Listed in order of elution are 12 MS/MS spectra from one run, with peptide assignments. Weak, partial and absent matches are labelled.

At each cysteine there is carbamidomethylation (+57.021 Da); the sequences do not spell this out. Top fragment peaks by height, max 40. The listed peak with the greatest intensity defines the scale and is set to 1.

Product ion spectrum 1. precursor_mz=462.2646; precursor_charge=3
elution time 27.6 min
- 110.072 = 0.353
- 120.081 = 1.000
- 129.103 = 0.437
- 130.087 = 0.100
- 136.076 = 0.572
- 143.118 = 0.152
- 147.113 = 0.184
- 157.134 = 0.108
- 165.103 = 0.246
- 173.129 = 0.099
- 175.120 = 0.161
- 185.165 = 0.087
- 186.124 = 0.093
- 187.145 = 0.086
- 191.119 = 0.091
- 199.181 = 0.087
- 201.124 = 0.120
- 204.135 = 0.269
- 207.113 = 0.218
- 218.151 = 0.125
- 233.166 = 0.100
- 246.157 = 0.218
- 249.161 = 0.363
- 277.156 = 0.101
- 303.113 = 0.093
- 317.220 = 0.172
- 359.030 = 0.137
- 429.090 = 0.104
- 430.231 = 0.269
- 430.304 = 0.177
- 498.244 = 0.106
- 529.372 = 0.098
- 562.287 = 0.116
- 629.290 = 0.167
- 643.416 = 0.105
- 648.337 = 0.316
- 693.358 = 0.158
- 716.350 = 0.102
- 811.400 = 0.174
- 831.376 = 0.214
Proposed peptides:
- VDKDGNINVLIGK (99%)
Calculated mass: 1383.7722 Da; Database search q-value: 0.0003; Residues whose order the peaks leave open: V1-N6
Matched peaks:
m/z 147.113: y1
m/z 204.135: y2
m/z 317.220: y3
m/z 430.304: y4
m/z 529.372: y5
m/z 643.416: y6
m/z 629.290: b6
m/z 129.103: y1-H2O
m/z 130.087: y1-NH3
m/z 186.124: y2-H2O

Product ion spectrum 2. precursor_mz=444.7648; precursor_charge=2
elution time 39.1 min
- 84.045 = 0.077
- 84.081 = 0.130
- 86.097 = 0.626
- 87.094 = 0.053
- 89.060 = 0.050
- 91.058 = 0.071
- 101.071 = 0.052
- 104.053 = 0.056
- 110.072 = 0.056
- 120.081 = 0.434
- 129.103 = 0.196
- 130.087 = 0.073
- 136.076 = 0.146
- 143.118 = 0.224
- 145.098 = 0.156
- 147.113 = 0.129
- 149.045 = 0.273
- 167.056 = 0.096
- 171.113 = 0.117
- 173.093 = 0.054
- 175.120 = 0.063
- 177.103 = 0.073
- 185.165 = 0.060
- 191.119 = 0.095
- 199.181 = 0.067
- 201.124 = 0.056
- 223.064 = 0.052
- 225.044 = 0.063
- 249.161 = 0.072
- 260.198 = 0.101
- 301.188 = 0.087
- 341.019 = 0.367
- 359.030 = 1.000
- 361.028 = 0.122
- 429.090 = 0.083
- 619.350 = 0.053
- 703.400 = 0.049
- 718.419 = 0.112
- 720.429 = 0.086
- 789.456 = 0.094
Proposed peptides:
- VAVDMLIK (99%)
Calculated mass: 887.5150 Da; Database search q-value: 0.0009; Residues whose order the peaks leave open: D4-L6
Matched peaks:
m/z 147.113: y1
m/z 260.198: y2
m/z 619.350: y5
m/z 718.419: y6
m/z 789.456: y7
m/z 171.113: b2
m/z 129.103: y1-H2O
m/z 130.087: y1-NH3
m/z 143.118: a2
m/z 84.081: immonium K-NH3
m/z 86.097: immonium L/I
m/z 104.053: immonium M

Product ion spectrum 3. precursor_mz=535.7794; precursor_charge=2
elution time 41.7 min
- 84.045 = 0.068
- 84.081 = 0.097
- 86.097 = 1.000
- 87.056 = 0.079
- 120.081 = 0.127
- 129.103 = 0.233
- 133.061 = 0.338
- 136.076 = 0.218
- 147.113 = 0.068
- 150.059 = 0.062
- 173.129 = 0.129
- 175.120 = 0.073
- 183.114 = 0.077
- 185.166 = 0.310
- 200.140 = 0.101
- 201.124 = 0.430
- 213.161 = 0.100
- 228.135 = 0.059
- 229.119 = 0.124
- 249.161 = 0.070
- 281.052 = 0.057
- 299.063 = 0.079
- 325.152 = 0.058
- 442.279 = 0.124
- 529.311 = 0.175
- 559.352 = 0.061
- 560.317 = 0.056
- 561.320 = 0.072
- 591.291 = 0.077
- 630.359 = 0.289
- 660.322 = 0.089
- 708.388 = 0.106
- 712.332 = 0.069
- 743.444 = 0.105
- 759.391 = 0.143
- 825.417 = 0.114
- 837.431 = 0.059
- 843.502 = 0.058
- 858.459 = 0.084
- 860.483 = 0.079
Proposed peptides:
- KYTGFDIIN (90%)
Calculated mass: 1069.5444 Da; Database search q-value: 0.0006; Residues whose order the peaks leave open: K1-D6
Matched peaks:
m/z 133.061: y1
m/z 712.332: b6
m/z 825.417: b7
m/z 228.135: y2-H2O
m/z 229.119: y2-NH3
m/z 660.322: y6-H2O
m/z 84.081: immonium K-NH3
m/z 86.097: immonium L/I
m/z 87.056: immonium N
m/z 120.081: immonium F
m/z 136.076: immonium Y

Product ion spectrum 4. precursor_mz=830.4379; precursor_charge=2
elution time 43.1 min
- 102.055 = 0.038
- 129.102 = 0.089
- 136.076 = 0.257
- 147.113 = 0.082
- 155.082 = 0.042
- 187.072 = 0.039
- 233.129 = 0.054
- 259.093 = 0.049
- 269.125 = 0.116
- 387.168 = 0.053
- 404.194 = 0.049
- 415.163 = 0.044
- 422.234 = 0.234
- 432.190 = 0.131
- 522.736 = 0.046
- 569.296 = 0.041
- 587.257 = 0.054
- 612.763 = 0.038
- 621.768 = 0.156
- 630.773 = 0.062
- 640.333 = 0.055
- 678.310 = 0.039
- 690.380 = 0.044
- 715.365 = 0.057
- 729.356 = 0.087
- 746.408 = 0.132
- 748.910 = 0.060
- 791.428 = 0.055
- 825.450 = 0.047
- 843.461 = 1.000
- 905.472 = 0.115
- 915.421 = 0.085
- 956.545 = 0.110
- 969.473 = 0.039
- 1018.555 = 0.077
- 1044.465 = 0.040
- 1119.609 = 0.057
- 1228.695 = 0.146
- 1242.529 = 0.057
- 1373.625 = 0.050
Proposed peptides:
- YPGNPLLNTGSTNALK (90%)
Calculated mass: 1658.8628 Da; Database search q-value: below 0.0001; Residues whose order the peaks leave open: P2-N4, P5-L6, G10-L15
Matched peaks:
m/z 147.113: y1
m/z 690.380: y7
m/z 791.428: y8
m/z 905.472: y9
m/z 1018.555: y10
m/z 1228.695: y12
m/z 748.910: y15^2
m/z 432.190: b4
m/z 129.102: y1-H2O
m/z 415.163: b4-NH3
m/z 233.129: a2
m/z 404.194: a4
m/z 269.125: PGN internal
m/z 136.076: immonium Y

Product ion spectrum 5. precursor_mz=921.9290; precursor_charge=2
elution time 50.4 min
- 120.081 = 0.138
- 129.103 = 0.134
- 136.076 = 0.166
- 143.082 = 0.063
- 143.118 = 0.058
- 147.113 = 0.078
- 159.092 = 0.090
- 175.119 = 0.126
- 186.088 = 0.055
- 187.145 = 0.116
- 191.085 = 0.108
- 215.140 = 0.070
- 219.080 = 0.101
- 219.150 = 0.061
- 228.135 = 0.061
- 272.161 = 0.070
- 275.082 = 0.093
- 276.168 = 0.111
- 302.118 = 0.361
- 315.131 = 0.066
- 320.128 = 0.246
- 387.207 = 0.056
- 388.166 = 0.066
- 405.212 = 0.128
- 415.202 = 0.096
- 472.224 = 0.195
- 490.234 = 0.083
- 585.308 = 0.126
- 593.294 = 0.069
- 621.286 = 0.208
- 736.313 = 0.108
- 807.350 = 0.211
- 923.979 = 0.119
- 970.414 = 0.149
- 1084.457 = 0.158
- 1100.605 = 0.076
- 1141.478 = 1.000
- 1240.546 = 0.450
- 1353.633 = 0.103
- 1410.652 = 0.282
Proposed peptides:
- SMTIGLVGNYADTDETR (99%)
Calculated mass: 1841.8465 Da; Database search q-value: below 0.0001; Residues whose order the peaks leave open: S1-M2, T13-D14
Matched peaks:
m/z 175.119: y1
m/z 276.168: y2
m/z 405.212: y3
m/z 621.286: y5
m/z 736.313: y6
m/z 807.350: y7
m/z 970.414: y8
m/z 1084.457: y9
m/z 1141.478: y10
m/z 1240.546: y11
m/z 1353.633: y12
m/z 1410.652: y13
m/z 219.080: b2
m/z 320.128: b3
m/z 490.234: b5
m/z 302.118: b3-H2O
m/z 415.202: b4-H2O
m/z 472.224: b5-H2O
m/z 585.308: b6-H2O
m/z 191.085: a2
m/z 187.145: TI-CO internal
m/z 215.140: TI internal
m/z 272.161: TIG internal
m/z 136.076: immonium Y

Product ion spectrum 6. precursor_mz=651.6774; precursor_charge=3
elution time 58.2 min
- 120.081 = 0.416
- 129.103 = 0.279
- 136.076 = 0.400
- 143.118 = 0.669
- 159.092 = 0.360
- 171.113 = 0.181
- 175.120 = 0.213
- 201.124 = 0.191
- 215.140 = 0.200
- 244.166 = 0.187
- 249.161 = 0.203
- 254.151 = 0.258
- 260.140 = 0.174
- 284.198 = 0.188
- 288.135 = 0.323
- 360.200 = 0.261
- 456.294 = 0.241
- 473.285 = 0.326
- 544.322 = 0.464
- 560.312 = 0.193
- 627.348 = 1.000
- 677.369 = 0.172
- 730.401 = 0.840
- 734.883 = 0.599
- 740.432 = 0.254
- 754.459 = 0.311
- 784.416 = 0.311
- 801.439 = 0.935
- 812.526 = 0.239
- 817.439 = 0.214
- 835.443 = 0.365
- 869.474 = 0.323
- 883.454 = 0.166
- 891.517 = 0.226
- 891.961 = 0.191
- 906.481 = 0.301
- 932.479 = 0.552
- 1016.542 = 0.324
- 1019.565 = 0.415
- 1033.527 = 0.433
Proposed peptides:
- GINTVDSFDIHGQIPALR (99%)
Calculated mass: 1952.0116 Da; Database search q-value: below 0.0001; Residues whose order the peaks leave open: G1-I2, N3-T4, S7-I10, G12-I14, P15-L17
Matched peaks:
m/z 175.120: y1
m/z 456.294: y4
m/z 754.459: y7
m/z 891.517: y8
m/z 677.369: y12^2
m/z 734.883: y13^2
m/z 784.416: y14^2
m/z 891.961: y16^2
m/z 171.113: b2
m/z 883.454: y16-NH3^2
m/z 143.118: a2
m/z 120.081: immonium F
Further peaks fit a co-eluting peptide: LGLFEIPATNPK (2+, m/z 650.37): y2 244.166, b3 284.198, b5 560.312, y6 627.348, y7 740.432, y8 869.474, y9 1016.542

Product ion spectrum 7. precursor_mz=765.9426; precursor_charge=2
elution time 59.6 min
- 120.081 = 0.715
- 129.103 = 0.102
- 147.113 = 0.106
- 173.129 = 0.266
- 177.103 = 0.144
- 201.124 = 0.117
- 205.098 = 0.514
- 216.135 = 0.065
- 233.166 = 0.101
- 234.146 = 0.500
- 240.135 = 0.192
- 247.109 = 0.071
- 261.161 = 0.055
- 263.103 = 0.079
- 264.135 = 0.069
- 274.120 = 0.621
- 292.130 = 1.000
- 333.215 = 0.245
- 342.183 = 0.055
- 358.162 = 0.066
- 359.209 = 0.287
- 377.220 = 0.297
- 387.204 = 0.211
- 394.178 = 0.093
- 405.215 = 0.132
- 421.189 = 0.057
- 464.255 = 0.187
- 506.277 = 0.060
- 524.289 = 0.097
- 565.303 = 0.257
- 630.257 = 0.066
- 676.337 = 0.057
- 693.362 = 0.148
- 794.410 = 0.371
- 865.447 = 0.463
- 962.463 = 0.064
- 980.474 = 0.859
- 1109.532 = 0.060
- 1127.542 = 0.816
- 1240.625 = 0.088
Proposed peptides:
- IDEIVLFTPLDKK (45%)
- SLIRTLVNHYVSK isolated at M+1 (10%)
- none of these (45%)
Different peptides fit this precursor.
Matched peaks, taking the likeliest candidate:
m/z 147.113: y1
m/z 358.162: b3
m/z 129.103: y1-H2O
m/z 201.124: a2
m/z 120.081: immonium F
Further peaks fit a co-eluting peptide: FGSLFDATQTMVSK (2+, m/z 766.38): b2 205.098, y2 234.146, b3 292.130, y3 333.215, b4 405.215, y4 464.255, y5 565.303, y6 693.362, y7 794.410, y8 865.447, y9 980.474, y10 1127.542, y11 1240.625

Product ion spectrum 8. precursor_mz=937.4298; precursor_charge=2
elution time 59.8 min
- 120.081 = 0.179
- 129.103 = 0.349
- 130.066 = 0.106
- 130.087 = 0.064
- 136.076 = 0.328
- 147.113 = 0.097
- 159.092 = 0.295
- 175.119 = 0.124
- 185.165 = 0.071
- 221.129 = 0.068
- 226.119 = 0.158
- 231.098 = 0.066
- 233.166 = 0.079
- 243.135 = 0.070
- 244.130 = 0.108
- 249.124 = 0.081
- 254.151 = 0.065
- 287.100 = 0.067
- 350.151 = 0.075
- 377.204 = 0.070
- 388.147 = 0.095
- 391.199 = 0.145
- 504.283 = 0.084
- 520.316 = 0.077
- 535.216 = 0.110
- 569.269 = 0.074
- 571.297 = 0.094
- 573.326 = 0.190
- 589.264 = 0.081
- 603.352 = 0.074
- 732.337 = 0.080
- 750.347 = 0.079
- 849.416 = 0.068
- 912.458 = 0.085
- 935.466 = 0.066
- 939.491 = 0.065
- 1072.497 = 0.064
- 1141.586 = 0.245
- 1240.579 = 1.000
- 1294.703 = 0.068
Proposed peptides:
- FTGNDVPACGFSIGFER (90%)
Calculated mass: 1872.8465 Da; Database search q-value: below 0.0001; Residues whose order the peaks leave open: F1-T2, G3-D5, P7-A8, G10-E16
Matched peaks:
m/z 175.119: y1
m/z 912.458: y8
m/z 1072.497: y9
m/z 1240.579: y11
m/z 249.124: b2
m/z 535.216: b5
m/z 221.129: a2
m/z 287.100: GND internal
m/z 388.147: TGND internal
m/z 120.081: immonium F

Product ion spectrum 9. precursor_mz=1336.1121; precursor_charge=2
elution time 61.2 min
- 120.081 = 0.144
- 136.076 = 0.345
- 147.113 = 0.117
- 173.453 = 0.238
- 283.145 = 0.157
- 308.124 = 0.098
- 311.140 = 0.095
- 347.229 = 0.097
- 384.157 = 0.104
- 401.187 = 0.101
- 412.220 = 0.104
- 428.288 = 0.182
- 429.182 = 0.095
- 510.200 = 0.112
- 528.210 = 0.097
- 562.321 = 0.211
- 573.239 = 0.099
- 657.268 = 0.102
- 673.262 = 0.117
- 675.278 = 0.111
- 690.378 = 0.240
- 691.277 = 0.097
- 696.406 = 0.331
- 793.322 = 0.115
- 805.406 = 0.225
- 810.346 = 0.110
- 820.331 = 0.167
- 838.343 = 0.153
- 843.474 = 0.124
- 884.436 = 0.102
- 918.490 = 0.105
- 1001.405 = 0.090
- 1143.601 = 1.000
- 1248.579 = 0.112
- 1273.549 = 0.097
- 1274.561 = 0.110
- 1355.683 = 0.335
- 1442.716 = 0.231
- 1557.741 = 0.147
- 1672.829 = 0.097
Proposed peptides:
- FYSGYGYYLDSPDPQLDQSQTVK (99%)
Calculated mass: 2670.2126 Da; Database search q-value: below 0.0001; Residues whose order the peaks leave open: F1-Y2, S3-G6, P12-D13, P14-Q15, S19-Q20, T21-V22
Matched peaks:
m/z 147.113: y1
m/z 347.229: y3
m/z 562.321: y5
m/z 690.378: y6
m/z 805.406: y7
m/z 918.490: y8
m/z 1143.601: y10
m/z 1355.683: y12
m/z 1442.716: y13
m/z 1557.741: y14
m/z 311.140: b2
m/z 675.278: b6
m/z 838.343: b7
m/z 1001.405: b8
m/z 657.268: b6-H2O
m/z 820.331: b7-H2O
m/z 283.145: a2
m/z 810.346: a7
m/z 308.124: YSG internal
m/z 384.157: YGY internal
m/z 120.081: immonium F
m/z 136.076: immonium Y

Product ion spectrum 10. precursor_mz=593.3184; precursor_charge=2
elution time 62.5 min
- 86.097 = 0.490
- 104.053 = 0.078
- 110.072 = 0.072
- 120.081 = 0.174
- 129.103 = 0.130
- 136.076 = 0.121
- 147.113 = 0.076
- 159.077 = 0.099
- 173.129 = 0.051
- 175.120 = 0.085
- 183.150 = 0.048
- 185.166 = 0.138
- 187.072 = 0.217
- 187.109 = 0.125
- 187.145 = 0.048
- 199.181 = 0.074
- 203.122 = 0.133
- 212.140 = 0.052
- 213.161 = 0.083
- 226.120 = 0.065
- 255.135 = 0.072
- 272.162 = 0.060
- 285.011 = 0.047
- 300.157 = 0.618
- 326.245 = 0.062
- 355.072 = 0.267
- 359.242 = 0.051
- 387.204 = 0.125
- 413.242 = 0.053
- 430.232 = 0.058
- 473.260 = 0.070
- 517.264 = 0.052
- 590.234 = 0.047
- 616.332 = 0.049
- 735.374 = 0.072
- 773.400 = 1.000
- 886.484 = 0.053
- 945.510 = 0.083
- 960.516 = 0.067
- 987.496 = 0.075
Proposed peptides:
- DALIPAMDALR (99%)
Calculated mass: 1184.6223 Da; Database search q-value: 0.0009; Residues whose order the peaks leave open: D1-A2, P5-D8, A9-L10
Matched peaks:
m/z 175.120: y1
m/z 359.242: y3
m/z 773.400: y7
m/z 387.204: y7^2
m/z 886.484: y8
m/z 187.072: b2
m/z 300.157: b3
m/z 413.242: b4
m/z 159.077: a2
m/z 272.162: a3
m/z 86.097: immonium L/I
m/z 104.053: immonium M

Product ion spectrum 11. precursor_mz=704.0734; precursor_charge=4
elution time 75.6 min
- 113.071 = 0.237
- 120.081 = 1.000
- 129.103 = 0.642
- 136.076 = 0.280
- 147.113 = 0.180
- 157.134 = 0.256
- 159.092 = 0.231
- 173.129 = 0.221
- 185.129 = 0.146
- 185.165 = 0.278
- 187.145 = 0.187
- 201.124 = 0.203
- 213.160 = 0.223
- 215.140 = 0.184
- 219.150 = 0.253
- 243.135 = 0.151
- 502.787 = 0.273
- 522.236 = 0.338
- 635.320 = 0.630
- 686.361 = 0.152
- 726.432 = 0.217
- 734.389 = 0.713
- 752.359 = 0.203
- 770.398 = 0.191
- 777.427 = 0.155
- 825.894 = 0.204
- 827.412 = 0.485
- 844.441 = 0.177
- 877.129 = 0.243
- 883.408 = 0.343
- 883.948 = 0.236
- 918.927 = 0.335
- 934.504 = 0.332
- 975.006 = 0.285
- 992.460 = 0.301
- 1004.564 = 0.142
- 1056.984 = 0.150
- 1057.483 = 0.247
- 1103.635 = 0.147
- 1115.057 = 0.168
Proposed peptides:
- GMGVENIEFADFDEAVHAAFDGKESK (90%)
Calculated mass: 2812.2650 Da; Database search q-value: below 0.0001; Residues whose order the peaks leave open: G1-I7, D13-S25
Matched peaks:
m/z 147.113: y1
m/z 752.359: y14^2
m/z 825.894: y15^2
m/z 883.408: y16^2
m/z 918.927: y17^2
m/z 992.460: y18^2
m/z 1056.984: y19^2
m/z 129.103: y1-H2O
m/z 120.081: immonium F
m/z 1057.483: y19^2 13C

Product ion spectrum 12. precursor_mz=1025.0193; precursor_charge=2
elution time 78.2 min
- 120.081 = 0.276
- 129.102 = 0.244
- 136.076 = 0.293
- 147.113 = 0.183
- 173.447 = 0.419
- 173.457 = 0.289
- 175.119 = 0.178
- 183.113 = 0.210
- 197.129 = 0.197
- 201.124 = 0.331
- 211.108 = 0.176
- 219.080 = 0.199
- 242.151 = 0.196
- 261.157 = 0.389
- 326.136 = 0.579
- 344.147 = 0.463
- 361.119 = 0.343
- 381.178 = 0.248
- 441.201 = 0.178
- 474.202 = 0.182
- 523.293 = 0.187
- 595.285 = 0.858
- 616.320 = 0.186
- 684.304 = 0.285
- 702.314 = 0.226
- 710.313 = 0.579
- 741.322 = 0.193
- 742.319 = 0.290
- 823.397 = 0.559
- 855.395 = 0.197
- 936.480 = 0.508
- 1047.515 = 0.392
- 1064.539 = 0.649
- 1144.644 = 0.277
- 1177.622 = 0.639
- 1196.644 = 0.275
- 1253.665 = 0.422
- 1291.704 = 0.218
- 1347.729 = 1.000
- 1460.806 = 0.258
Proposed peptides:
- EVDMNLGLIQLLDGNYNK (99%)
Calculated mass: 2048.0248 Da; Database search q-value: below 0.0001; Residues whose order the peaks leave open: E1-D3, M4-N5, G7-L8, G14-Y16
Matched peaks:
m/z 147.113: y1
m/z 261.157: y2
m/z 595.285: y5
m/z 710.313: y6
m/z 823.397: y7
m/z 936.480: y8
m/z 1064.539: y9
m/z 1177.622: y10
m/z 1347.729: y12
m/z 1460.806: y13
m/z 344.147: b3
m/z 702.314: b6
m/z 129.102: y1-H2O
m/z 1047.515: y9-NH3
m/z 211.108: b2-H2O
m/z 326.136: b3-H2O
m/z 684.304: b6-H2O
m/z 741.322: b7-H2O
m/z 855.395: b8-NH3
m/z 201.124: a2
m/z 242.151: IQ internal
m/z 361.119: DMN internal
m/z 474.202: DMNL internal
m/z 136.076: immonium Y

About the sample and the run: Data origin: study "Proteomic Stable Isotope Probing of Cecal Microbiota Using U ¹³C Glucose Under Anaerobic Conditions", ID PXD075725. Experimental condition: organism: mouse cecal microbiota; treatment: 100% U-13C glucose labelling; medium: deoxygenated M9 medium with 0.3 g/L sodium thioglycolate; setting: anaerobic incubation. Proteins were subjected to digestion with trypsin. Run on Orbitrap Fusion Lumos, fragmented with HCD.